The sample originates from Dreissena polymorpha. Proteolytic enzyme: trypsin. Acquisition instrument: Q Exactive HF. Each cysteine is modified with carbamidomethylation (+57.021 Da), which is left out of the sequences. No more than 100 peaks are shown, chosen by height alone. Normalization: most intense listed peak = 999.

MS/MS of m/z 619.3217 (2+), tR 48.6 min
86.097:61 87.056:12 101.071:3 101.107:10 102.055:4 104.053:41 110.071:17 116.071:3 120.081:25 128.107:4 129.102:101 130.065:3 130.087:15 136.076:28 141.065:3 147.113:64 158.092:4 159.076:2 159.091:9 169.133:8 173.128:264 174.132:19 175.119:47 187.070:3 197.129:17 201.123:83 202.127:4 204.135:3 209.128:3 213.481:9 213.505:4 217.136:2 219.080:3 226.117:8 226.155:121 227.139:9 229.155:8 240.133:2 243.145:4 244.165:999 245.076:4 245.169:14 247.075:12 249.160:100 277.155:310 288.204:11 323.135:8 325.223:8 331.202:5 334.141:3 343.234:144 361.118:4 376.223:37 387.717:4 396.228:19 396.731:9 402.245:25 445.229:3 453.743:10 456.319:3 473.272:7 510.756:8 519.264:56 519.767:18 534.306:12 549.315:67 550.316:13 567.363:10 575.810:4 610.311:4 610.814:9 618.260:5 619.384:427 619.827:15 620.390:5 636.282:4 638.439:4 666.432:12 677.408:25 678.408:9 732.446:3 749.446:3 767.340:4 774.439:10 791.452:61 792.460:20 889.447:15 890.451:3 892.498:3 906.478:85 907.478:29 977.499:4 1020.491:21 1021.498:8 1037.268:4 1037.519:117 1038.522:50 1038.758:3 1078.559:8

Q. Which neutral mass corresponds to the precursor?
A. Using (m/z − 1.00728) × 2, the mass is 1236.629 Da.

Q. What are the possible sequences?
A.
1. SIMDNKFNIR | 99%

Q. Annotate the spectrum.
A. 86.10 (L/I immonium), 87.06 (N immonium), 101.11 (K immonium), 104.05 (M immonium), 120.08 (F immonium), 158.09 (y1-17), 173.13 (a2), 174.13 (a2+i), 175.12 (y1), 201.12 (b2), 202.13 (b2+i), 288.20 (y2), 361.12 (MDN internal), 387.72 (y6-17^2), 396.23 (y6^2), 396.73 (y6^2+i), 402.25 (y3), 445.23 (y7-17^2), 453.74 (y7^2), 519.26 (y8^2), 519.77 (y8^2+i), 549.32 (y4), 550.32 (y4+i), 575.81 (y9^2), 610.31 (p-18^2), 610.81 (p-17^2), 677.41 (y5), 678.41 (y5+i), 791.45 (y6), 792.46 (y6+i), 889.45 (y7-17), 890.45 (y7-17+i), 906.48 (y7), 907.48 (y7+i), 1020.49 (y8-17), 1021.50 (y8-17+i), 1037.52 (y8), 1038.52 (y8+i)

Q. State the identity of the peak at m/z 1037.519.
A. The peak at m/z 1037.519 comes from y8, that is, the last 8 residues (MDNKFNIR), charge 1+.

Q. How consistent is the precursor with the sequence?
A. With a calculated m/z of 619.3215, the error comes to +0.3 ppm.

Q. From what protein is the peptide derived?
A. Tr-type G domain-containing protein (DPMN_107685, A0A9D4K7C8), residues 11 to 20.

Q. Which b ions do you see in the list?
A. b2.